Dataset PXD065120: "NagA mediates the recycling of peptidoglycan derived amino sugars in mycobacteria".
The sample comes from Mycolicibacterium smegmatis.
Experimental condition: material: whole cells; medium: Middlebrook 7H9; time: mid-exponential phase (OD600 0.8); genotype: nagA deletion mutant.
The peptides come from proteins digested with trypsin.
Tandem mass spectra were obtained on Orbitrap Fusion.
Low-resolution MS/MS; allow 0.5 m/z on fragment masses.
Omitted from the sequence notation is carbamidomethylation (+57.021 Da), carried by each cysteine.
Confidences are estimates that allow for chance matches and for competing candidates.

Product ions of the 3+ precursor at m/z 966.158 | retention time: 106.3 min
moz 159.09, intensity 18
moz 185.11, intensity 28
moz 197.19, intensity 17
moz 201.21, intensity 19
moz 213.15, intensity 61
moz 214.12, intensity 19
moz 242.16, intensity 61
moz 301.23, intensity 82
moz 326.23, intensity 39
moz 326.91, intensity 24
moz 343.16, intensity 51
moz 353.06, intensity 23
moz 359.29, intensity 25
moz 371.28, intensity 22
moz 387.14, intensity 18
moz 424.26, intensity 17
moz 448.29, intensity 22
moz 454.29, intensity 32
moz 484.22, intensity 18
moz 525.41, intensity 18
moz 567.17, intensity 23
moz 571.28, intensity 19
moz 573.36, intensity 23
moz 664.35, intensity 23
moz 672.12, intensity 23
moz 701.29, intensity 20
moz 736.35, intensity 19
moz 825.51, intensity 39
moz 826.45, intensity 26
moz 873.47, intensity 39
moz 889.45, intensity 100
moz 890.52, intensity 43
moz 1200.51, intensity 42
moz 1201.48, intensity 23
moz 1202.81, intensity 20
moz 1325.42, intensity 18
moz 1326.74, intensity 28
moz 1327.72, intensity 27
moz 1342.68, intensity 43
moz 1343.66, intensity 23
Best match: WMGSGPLTGLAEIQLPDLQPGSSIM(+15.99)PGK 60%
Precursor neutral mass: 2895.452 Da
Peak labels:
moz 159.09, intensity 18, label imm W
moz 185.11, intensity 28, label none
moz 197.19, intensity 17, label none
moz 201.21, intensity 19, label none
moz 213.15, intensity 61, label none
moz 214.12, intensity 19, label none
moz 242.16, intensity 61, label none
moz 301.23, intensity 82, label y3
moz 326.23, intensity 39, label none
moz 326.91, intensity 24, label none
moz 343.16, intensity 51, label none
moz 353.06, intensity 23, label none
moz 359.29, intensity 25, label none
moz 371.28, intensity 22, label none
moz 387.14, intensity 18, label none
moz 424.26, intensity 17, label none
moz 448.29, intensity 22, label y4
moz 454.29, intensity 32, label none
moz 484.22, intensity 18, label none
moz 525.41, intensity 18, label none
moz 567.17, intensity 23, label none
moz 571.28, intensity 19, label none
moz 573.36, intensity 23, label none
moz 664.35, intensity 23, label none
moz 672.12, intensity 23, label y13 2+
moz 701.29, intensity 20, label a7
moz 736.35, intensity 19, label none
moz 825.51, intensity 39, label none
moz 826.45, intensity 26, label none
moz 873.47, intensity 39, label none
moz 889.45, intensity 100, label y9
moz 890.52, intensity 43, label y9 isotope
moz 1200.51, intensity 42, label b12
moz 1201.48, intensity 23, label b12 isotope
moz 1202.81, intensity 20, label none
moz 1325.42, intensity 18, label none
moz 1326.74, intensity 28, label none
moz 1327.72, intensity 27, label none
moz 1342.68, intensity 43, label y13
moz 1343.66, intensity 23, label y13 isotope